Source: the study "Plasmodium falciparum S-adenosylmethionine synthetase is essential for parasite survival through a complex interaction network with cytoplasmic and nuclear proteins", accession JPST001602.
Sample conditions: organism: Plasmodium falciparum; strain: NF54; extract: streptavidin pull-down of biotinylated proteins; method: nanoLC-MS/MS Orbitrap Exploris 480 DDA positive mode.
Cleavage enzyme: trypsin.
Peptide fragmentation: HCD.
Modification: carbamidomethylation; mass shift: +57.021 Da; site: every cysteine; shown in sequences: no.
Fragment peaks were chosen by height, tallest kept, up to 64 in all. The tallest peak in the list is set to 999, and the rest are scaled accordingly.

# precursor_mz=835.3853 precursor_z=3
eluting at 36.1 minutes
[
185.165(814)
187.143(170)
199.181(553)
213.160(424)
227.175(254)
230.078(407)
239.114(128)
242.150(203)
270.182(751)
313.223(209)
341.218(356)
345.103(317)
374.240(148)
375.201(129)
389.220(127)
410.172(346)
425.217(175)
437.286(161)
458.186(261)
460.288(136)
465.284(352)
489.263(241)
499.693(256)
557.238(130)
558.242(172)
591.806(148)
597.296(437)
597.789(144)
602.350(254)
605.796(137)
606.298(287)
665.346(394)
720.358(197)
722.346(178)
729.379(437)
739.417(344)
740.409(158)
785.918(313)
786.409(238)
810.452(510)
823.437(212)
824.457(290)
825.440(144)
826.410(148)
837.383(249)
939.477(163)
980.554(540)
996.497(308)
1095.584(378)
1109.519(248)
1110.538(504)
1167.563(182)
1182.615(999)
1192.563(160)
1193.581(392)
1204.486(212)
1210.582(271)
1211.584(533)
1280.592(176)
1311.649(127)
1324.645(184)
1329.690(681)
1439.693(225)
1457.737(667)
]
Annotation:
499.69: b8++
837.38: y7
1193.58: y10
1280.59: y11
Peptide matches:
  CPSCENLHLISDQLGWFQDGK, tentative, 60%